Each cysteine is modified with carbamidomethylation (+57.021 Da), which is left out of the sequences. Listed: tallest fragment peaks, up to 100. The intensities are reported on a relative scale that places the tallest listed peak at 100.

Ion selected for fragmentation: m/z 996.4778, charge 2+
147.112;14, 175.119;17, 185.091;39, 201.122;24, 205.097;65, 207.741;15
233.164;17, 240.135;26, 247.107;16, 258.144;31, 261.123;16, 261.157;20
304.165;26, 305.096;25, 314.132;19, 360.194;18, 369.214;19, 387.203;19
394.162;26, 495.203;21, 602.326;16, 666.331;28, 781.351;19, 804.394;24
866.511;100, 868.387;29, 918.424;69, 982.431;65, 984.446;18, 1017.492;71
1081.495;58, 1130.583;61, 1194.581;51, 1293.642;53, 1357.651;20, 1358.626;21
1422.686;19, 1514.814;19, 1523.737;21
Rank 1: FGVTTEYLVNSDMM[+15.9949]QIK (0.65) / FGVTTEYLVNSDM[+15.9949]MQIK (0.30)
Protein match: Glutamate synthase [NADPH] large chain (HYPDE_36873, N0BF47)
Matched peaks for the leading candidate: b2+ = 205.10 | y8+ = 982.43 | y10-CH4SO+ = 1130.58 | y9+ = 1081.50 | y11-CH4SO+ = 1293.64 | y10+ = 1194.58 | internal GVT = 258.14 | y7+ = 868.39 | y5+ = 666.33 | internal TEY = 394.16 | internal GVT-H2O = 240.14 | b3+ = 304.17 | y7-CH4SO+ = 804.39 | y13-CH4SO+ = 1523.74 | y11+ = 1357.65 | y12-CH4SO+ = 1422.69 | y6+ = 781.35 | b4-H2O+ = 387.20 | y1+ = 147.11

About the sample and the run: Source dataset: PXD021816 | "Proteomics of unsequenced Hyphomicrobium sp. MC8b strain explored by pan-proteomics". Taxonomy: Hyphomicrobium sp. MC8b. Protein cleavage by trypsin. What were the spectra measured on? Q Exactive HF.